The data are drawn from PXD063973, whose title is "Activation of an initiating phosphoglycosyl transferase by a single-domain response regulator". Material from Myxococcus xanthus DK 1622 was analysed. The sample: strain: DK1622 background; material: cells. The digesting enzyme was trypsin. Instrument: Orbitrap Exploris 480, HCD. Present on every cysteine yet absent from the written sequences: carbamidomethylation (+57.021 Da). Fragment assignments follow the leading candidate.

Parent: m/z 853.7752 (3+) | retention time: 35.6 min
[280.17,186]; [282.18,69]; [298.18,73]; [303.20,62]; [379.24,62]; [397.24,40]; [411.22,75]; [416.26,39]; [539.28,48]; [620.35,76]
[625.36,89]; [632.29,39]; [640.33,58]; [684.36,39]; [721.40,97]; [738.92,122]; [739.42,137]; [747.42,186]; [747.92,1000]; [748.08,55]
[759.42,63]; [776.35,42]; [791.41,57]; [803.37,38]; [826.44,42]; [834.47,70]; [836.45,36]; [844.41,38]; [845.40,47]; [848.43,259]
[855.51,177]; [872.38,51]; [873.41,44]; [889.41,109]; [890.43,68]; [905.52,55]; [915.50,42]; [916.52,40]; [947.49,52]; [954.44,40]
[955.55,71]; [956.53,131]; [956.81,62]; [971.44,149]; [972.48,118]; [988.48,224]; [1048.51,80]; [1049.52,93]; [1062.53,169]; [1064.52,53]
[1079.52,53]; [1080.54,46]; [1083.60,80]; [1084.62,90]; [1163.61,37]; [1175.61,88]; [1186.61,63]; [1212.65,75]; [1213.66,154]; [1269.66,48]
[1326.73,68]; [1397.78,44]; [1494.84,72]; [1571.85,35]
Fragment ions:
303.20 → y3+
791.41 → y7+
848.43 → y8+
947.49 → y9+
1062.53 → y10+
1175.61 → y11+
1571.85 → y15+
889.41 → b8+
988.48 → b9+
872.38 → b8-NH3+
971.44 → b9-NH3+
280.17 → int. PVT-H2O
298.18 → int. PVT
625.36 → int. PVTVID
Assignment: VFNDEGNLVPVTVIDVGTCQVVGK
Certainty: highly likely
Theoretical neutral mass: 2558.3050 Da
Mass error: -0.5 ppm
Explained intensity: 27%
Backbone bonds with an ion: 8 of 23
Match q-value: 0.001
Organism: Myxococcus xanthus
Precursor neutral mass: 2558.304 Da
Peptide ends: one end was not made by the enzyme